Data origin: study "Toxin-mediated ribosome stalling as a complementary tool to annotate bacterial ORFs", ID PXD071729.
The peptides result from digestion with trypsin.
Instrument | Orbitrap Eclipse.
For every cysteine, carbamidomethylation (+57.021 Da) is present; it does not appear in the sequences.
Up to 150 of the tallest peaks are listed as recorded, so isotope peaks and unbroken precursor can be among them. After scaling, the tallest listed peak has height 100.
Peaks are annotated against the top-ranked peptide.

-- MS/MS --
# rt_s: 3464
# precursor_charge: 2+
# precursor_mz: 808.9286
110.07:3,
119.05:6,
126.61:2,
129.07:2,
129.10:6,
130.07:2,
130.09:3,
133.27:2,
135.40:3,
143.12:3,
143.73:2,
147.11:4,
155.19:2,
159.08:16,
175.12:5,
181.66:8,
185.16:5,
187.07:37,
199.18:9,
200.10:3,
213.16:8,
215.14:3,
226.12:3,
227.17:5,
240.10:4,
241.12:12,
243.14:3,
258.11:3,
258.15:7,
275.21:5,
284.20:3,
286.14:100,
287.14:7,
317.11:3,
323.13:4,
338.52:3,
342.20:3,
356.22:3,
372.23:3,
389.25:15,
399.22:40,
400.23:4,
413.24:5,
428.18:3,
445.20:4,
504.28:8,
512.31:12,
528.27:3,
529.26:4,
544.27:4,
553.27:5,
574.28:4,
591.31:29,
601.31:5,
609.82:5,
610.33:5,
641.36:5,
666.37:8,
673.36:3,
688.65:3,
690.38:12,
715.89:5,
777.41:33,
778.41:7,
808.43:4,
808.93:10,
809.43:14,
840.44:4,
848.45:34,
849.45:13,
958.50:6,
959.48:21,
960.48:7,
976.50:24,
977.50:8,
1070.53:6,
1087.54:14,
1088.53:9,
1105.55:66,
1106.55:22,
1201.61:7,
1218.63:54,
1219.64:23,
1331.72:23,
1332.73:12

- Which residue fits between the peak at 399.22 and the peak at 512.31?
  gap=113.09; residue=leucine or isoleucine (L/I); residue mass=113.08

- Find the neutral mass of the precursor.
  1615.843 Da, which is the difference m/z − 1.00728 multiplied by 2.

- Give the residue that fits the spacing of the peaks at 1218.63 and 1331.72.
  With a residue mass of 113.08, leucine or isoleucine (L/I) matches the gap of 113.09.

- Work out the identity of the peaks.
  y(1): 147.11
y(2): 275.21
y(3): 389.25
y(4): 504.28
y(5): 591.31
y(6): 690.38
y(7): 777.41
y(8): 848.45
y(9): 976.50
y(10): 1105.55
y(10)^2: 553.27
y(11): 1218.63
y(11)^2: 609.82
y(12): 1331.72
y(12)^2: 666.37
y(13)^2: 715.89
b(2): 187.07
b(3): 286.14
b(4): 399.22
b(5): 512.31
b(8): 840.44
y(1)-H2O: 129.10
y(1)-NH3: 130.09
y(3)-NH3: 372.23
y(5)-NH3: 574.28
y(9)-H2O: 958.50
y(9)-NH3: 959.48
y(10)-H2O: 1087.54
y(10)-H2O^2: 544.27
y(11)-NH3: 1201.61
y(11)-NH3^2: 601.31
a(2): 159.08
a(3): 258.15
precursor^2: 808.93
int. VL-CO: 185.16
int. LL-CO: 199.18
int. QA: 200.10
int. VL: 213.16
int. LL: 227.17
int. AVL: 284.20
int. SDN: 317.11
int. LLE: 356.22
int. SDNK: 445.20
b(3) 13C: 287.14
b(4) 13C: 400.23
y(7) 13C: 778.41
precursor^2 13C: 809.43
y(8) 13C: 849.45
y(9)-NH3 13C: 960.48
y(9) 13C: 977.50
y(10) 13C: 1106.55
y(11) 13C: 1219.64
y(12) 13C: 1332.73

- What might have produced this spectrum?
  DAVLLEQASVSDNKK
Confidence: 99%

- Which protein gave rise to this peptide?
  Elongation factor Ts (tsf, P9WNM1), residues 233 to 247.